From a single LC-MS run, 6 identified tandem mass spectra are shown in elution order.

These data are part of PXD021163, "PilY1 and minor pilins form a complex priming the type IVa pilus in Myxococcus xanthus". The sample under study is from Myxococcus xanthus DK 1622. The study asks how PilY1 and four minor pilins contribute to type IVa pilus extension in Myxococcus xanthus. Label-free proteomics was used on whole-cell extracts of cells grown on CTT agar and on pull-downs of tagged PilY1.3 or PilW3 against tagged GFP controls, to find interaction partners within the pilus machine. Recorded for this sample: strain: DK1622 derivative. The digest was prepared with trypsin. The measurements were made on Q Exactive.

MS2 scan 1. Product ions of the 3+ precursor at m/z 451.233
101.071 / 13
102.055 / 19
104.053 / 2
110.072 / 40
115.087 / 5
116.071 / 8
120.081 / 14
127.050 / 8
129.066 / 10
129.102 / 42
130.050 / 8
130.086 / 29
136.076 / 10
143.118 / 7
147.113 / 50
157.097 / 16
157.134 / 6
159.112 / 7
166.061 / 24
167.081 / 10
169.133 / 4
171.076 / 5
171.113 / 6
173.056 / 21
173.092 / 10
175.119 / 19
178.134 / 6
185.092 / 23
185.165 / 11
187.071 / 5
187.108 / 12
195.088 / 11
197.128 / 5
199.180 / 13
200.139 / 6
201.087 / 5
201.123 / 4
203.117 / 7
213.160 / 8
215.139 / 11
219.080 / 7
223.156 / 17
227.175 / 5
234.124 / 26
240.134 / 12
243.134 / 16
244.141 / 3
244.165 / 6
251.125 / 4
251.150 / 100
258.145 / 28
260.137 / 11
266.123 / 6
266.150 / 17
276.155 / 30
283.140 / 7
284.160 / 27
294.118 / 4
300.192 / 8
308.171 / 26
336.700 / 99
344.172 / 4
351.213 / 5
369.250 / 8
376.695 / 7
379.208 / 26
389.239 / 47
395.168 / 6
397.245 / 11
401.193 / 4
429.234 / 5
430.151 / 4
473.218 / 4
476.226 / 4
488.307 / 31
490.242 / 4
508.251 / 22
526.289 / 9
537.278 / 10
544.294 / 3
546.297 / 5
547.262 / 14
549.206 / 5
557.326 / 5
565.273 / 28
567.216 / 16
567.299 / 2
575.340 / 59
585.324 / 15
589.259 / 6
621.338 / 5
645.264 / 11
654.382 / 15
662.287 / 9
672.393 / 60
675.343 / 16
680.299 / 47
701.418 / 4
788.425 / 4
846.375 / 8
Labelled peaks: {"101.07": "int(GA-CO)", "102.06": "imm E", "110.07": "imm H", "129.07": "int(GA)", "129.10": "y1-H2O", "130.09": "y1-NH3", "147.11": "y1", "157.10": "int(PS-CO)", "159.11": "int(SV-CO)", "167.08": "int(PS-H2O)", "173.06": "int(GD)", "173.09": "int(AE-CO)", "185.09": "int(PS)", "185.17": "int(VL-CO)", "187.07": "int(EG)", "187.11": "int(SV)", "195.09": "int(HG)", "201.09": "int(AE)", "213.16": "int(VL)", "215.14": "int(LE-CO)", "223.16": "a2", "243.13": "int(LE)", "251.15": "b2", "258.15": "y2-H2O", "266.12": "int(HGA)", "266.15": "int(PSV-H2O)", "276.16": "y2", "283.14": "b6^2", "284.16": "int(PSV)", "300.19": "int(SVL)", "308.17": "b3", "336.70": "y6^2", "351.21": "a4", "379.21": "b4", "389.24": "y3", "395.17": "int(HGAE)", "397.25": "int(PSVL)", "429.23": "int(SVLE)", "488.31": "y4", "490.24": "b5-H2O", "508.25": "b5", "526.29": "int(PSVLE)", "537.28": "a6", "547.26": "b6-H2O", "557.33": "y5-H2O", "565.27": "b6", "575.34": "y5", "654.38": "y6-H2O", "662.29": "b7-H2O", "672.39": "y6", "680.30": "b7", "846.38": "b9-H2O"}
Likeliest peptide: LHGAEGDPSVLEK
Assignment confidence: almost certain, 99%

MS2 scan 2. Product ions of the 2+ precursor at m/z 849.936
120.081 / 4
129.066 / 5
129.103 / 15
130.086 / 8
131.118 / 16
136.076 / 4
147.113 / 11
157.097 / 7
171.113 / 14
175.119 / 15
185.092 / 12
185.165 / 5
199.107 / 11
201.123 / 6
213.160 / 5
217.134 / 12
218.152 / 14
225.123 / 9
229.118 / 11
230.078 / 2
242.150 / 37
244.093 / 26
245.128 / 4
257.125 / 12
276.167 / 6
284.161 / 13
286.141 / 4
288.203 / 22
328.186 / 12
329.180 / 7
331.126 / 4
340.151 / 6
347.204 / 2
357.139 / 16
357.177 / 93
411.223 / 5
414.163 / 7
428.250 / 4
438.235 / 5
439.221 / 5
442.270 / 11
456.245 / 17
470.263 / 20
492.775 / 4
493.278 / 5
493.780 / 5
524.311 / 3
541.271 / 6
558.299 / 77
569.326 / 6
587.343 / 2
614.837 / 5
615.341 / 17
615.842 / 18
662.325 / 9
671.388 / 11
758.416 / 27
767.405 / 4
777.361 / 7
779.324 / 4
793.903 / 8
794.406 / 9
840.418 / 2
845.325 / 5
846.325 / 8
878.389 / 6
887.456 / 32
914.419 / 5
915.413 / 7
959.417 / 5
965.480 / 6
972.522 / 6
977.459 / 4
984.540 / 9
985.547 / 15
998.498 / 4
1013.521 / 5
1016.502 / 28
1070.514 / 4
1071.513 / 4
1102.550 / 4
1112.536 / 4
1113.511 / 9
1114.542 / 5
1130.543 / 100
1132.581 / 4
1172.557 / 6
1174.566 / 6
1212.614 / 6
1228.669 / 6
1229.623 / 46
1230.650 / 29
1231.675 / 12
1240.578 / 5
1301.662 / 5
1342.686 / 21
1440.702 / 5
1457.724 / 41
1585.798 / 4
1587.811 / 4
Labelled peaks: {"175.12": "y1", "185.17": "int(LV-CO)", "201.12": "int(SL)", "213.16": "int(LV)", "225.12": "b2-NH3", "229.12": "int(DL)", "242.15": "b2", "244.09": "int(QD)", "276.17": "y2", "328.19": "int(DLV)", "329.18": "a3", "340.15": "b3-NH3", "347.20": "y3", "357.18": "b3", "442.27": "a4", "456.25": "int(QDLV)", "470.26": "b4", "541.27": "y5-NH3", "558.30": "y5", "569.33": "b5", "671.39": "y6", "758.42": "y7", "794.41": "b7-H2O", "887.46": "y8", "998.50": "y9-H2O", "1016.50": "y9", "1112.54": "y10-H2O", "1113.51": "y10-NH3", "1130.54": "y10", "1229.62": "y11", "1342.69": "y12", "1440.70": "y13-NH3", "1457.72": "y13"}
Likeliest peptide: IQDLVNEESLPNATR
Assignment confidence: almost certain, 99%

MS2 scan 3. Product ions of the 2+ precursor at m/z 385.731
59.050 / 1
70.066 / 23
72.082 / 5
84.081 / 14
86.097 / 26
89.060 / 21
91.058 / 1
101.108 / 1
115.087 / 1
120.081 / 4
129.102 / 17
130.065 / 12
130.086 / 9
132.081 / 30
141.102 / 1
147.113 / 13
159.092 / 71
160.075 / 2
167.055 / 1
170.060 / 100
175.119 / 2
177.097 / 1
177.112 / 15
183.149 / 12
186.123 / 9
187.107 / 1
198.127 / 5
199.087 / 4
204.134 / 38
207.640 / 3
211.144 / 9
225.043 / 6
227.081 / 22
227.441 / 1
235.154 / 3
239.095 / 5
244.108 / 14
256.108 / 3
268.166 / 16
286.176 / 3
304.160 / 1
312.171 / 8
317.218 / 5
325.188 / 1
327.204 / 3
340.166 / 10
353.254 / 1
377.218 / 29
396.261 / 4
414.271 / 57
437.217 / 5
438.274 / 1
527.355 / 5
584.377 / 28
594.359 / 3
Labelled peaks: {"70.07": "imm P", "84.08": "imm K-NH3", "86.10": "imm L/I", "101.11": "imm K", "129.10": "y1-H2O", "130.09": "y1-NH3", "147.11": "y1", "159.09": "imm W", "183.15": "int(LP-CO)", "186.12": "y2-H2O", "187.11": "y2-NH3", "204.13": "y2", "207.64": "y4^2", "211.14": "int(LP)", "244.11": "b2", "268.17": "int(GLP)", "317.22": "y3", "377.22": "parent-NH3^2", "396.26": "y4-H2O", "414.27": "y4", "527.36": "y5", "584.38": "y6"}
Likeliest peptide: WGLPLGK
Assignment confidence: almost certain, 99%

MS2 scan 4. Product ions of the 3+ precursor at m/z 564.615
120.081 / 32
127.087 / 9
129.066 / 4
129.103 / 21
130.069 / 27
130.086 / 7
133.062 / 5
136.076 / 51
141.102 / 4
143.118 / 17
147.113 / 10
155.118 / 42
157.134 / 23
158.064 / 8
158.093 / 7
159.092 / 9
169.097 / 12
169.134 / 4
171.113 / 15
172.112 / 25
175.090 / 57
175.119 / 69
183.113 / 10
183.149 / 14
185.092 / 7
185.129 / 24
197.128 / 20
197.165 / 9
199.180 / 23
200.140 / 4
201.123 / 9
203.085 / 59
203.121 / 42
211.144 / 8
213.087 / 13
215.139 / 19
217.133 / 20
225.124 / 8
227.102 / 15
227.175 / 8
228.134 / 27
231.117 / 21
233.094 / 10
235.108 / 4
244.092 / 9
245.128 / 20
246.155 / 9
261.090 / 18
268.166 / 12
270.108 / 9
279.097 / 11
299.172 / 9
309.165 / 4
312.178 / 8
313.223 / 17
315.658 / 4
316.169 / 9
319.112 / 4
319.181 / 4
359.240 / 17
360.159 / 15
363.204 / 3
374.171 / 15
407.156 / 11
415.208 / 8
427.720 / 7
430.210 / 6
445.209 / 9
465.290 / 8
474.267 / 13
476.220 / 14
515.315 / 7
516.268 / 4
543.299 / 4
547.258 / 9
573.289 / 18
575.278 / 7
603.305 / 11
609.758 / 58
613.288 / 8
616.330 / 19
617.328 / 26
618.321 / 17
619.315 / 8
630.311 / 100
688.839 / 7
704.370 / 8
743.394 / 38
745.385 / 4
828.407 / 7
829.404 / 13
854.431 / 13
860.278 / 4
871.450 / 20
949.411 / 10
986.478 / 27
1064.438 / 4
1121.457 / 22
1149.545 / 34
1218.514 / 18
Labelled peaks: {"120.08": "imm F", "136.08": "imm Y", "158.09": "y1-NH3", "175.09": "a2", "175.12": "y1", "203.09": "b2", "228.13": "int(LGG)", "299.17": "int(QLG)", "312.18": "y2", "315.66": "y6^2", "316.17": "b3", "407.16": "int(YDQ)", "427.72": "y8-NH3^2", "430.21": "b5", "516.27": "y4", "543.30": "b6", "573.29": "y5", "575.28": "y10^2", "613.29": "y6-NH3", "630.31": "y6", "688.84": "y13^2", "743.39": "y7", "745.39": "y14^2", "854.43": "y8-NH3", "871.45": "y8", "986.48": "y9", "1149.55": "y10"}
Likeliest peptide: MALGGIYDQLGGGFHR
Assignment confidence: almost certain, 99%

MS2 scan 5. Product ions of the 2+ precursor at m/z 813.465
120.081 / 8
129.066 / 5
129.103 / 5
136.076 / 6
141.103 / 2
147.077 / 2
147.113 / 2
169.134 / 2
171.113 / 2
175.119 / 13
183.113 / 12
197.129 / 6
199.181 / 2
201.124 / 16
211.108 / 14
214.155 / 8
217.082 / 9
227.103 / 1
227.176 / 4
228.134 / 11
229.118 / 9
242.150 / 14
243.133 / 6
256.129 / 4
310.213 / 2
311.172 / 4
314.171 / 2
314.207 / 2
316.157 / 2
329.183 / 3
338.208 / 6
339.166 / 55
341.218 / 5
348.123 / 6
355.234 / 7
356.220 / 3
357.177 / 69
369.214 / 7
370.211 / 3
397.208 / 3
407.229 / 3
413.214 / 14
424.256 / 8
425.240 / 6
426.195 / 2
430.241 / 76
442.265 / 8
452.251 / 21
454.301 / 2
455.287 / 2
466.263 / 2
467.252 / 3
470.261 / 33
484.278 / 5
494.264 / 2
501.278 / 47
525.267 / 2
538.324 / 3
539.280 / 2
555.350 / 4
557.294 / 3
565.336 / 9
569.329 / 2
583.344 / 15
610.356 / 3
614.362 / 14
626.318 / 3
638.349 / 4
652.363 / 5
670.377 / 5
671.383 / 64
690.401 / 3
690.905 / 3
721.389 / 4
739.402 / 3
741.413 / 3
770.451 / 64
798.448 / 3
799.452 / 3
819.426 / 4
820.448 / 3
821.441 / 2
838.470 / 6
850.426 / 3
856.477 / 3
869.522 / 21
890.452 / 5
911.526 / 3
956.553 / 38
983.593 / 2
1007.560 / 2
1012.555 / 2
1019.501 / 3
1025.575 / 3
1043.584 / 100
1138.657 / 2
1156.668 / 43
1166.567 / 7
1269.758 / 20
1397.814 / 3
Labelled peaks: {"171.11": "int(GL)", "175.12": "y1", "199.18": "int(LL-CO)", "201.12": "a2", "211.11": "b2-H2O", "214.16": "int(QL-CO)", "227.18": "int(LL)", "228.13": "int(VQ)", "229.12": "b2", "242.15": "int(QL)", "256.13": "int(PGT)", "314.21": "int(LLS)", "329.18": "a3", "339.17": "b3-H2O", "341.22": "int(VQL)", "355.23": "int(QLL)", "357.18": "b3", "413.21": "y4-NH3", "430.24": "y4", "442.27": "a4", "452.25": "b4-H2O", "454.30": "int(VQLL)", "470.26": "b4", "501.28": "y5", "555.35": "a5", "565.34": "b5-H2O", "583.34": "b5", "614.36": "y6", "652.36": "b6-H2O", "670.38": "b6", "671.38": "y7", "690.40": "y14-H2O^2", "690.91": "y14-H2O^2 13C", "739.40": "b7-H2O", "770.45": "y8", "838.47": "b8-H2O", "856.48": "b8", "869.52": "y9", "956.55": "y10", "1025.58": "y11-H2O", "1043.58": "y11", "1138.66": "y12-H2O", "1156.67": "y12", "1269.76": "y13", "1397.81": "y14"}
Likeliest peptide: EVQLLSSVVGLAPGTR
Assignment confidence: almost certain, 99%

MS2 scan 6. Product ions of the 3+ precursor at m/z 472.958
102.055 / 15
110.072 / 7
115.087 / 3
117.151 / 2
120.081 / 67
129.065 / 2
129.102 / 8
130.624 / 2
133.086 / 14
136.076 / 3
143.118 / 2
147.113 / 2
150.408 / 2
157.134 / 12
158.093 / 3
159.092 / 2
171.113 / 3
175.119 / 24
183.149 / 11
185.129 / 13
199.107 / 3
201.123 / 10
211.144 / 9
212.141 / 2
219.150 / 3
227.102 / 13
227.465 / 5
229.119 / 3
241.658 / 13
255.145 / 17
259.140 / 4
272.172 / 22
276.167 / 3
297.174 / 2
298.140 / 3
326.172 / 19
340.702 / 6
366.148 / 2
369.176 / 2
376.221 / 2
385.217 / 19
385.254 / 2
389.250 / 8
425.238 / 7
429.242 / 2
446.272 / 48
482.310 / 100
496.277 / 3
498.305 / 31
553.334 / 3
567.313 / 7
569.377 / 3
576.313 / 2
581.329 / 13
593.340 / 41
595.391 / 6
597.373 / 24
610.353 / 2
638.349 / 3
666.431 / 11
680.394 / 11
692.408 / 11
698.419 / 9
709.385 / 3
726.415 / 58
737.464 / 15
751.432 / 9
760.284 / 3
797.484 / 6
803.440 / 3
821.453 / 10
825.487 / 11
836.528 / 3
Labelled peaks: {"102.06": "imm E", "157.13": "a2", "158.09": "y1-NH3", "175.12": "y1", "185.13": "b2", "241.66": "y4^2", "255.15": "y2-NH3", "272.17": "y2", "298.14": "int(APE)", "326.17": "int(PEV)", "369.18": "int(AAPE)", "385.25": "y3", "425.24": "int(PEVV)", "482.31": "y4", "496.28": "int(PEVVA)", "553.33": "a6", "567.31": "int(PEVVAA)", "581.33": "b6", "595.39": "y5", "666.43": "y6", "680.39": "b7", "737.46": "y7", "751.43": "b8", "836.53": "y8"}
Likeliest peptide: LAAPEVVAAIPLPR
Assignment confidence: almost certain, 99%
Looks chimeric with: RLDLVEVFGLTR, 3+, precursor 473.28. Ions: y2 276.17, b3 385.22, y3 389.25, y4 446.27, b4 498.31, y5 593.34, b5 597.37, y6 692.41, b6 726.42, y7 821.45, b7 825.49